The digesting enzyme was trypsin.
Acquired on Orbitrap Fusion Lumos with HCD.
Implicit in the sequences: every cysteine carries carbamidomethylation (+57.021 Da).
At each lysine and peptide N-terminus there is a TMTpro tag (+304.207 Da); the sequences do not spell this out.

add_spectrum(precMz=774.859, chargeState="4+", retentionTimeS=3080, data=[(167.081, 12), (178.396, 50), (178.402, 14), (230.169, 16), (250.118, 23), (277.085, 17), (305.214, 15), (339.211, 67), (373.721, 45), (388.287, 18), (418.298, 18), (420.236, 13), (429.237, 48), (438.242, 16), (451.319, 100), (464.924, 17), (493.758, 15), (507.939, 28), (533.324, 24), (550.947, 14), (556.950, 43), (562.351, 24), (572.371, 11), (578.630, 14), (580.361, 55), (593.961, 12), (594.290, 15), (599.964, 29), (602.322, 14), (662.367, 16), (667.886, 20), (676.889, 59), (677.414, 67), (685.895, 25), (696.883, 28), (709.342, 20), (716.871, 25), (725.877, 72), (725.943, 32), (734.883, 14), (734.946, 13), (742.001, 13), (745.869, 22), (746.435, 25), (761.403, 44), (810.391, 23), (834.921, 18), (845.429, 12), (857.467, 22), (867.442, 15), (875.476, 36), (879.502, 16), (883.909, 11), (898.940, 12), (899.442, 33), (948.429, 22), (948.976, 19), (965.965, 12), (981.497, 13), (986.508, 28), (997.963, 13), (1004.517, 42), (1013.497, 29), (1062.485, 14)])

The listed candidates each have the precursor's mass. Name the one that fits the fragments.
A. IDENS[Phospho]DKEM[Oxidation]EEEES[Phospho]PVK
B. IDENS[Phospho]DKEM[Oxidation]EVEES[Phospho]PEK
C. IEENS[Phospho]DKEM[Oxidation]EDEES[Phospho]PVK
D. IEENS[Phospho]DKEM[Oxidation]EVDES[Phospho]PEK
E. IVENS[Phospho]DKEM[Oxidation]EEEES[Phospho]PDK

Answer: B (IDENS[Phospho]DKEM[Oxidation]EVEES[Phospho]PEK). Series b and y, matched ions: 8 for A, 13 for B, 3 for C, 7 for D and 2 for E.

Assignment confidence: near certain
Annotation:
m/z 277.085: internal EM[Oxidation]
m/z 305.214: tag ion
m/z 339.211: y3^2
m/z 373.721: y4-H3PO4^2
m/z 418.298: b1
m/z 438.242: y5-H3PO4^2
m/z 451.319: y1
m/z 533.324: b2
m/z 562.351: y2-H2O
m/z 580.361: y2
m/z 662.367: b3
m/z 677.414: y3
m/z 696.883: b7-H3PO4^2
m/z 745.869: b7^2
m/z 746.435: y4-H3PO4
m/z 761.403: b8-H3PO4^2
m/z 810.391: b8^2
m/z 834.921: b9-H3PO4^2
m/z 845.429: b5-H3PO4
m/z 875.476: y5-H3PO4
m/z 883.909: b9^2
m/z 899.442: b10-H3PO4^2
m/z 948.429: b10^2
m/z 948.976: b11-H3PO4^2
m/z 997.963: b11^2
m/z 1004.517: y6-H3PO4
m/z 1013.497: b12-H3PO4^2
m/z 1062.485: b12^2